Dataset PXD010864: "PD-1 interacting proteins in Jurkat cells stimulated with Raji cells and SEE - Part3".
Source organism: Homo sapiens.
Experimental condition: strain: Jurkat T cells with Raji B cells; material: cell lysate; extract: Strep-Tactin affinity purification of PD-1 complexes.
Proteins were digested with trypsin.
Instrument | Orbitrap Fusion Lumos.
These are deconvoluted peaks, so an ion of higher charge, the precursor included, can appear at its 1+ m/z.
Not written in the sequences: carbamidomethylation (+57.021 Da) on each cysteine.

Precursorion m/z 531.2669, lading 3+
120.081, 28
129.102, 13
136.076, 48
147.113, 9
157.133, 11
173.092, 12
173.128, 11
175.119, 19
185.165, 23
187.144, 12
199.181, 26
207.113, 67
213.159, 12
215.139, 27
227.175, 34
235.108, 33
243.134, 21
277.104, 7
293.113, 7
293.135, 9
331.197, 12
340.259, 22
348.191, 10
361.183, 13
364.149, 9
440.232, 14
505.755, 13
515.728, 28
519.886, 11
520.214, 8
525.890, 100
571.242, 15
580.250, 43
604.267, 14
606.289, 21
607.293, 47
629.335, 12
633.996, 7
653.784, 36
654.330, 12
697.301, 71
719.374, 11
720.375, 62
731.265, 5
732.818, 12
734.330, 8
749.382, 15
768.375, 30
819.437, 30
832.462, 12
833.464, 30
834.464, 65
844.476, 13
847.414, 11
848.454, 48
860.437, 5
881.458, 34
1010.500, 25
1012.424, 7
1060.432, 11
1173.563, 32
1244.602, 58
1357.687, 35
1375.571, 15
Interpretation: AYIAYELNS[+27.9949]VQHR [probable]
Modified residues: formylation on S9 | Elemental formula: C71H106N20O22 | Mass error: -0.1 ppm | Explained intensity: 29% | Protein's organism: Homo sapiens | Neutral mass: 1590.779 Da | Order not fixed by the main ion series: A1-Y2, S9-V10, Q11-H12
Fragment annotation: 175.119 is y1+ | 440.232 is y3+ | 654.330 is y5+ | 768.375 is y6+ | 881.458 is y7+ | 1010.500 is y8+ | 505.755 is y8++ | 1173.563 is y9+ | 1244.602 is y10+ | 1357.687 is y11+ | 235.108 is b2+ | 348.191 is b3+ | 207.113 is a2+ | 364.149 is internal AYE | 136.076 is immonium Y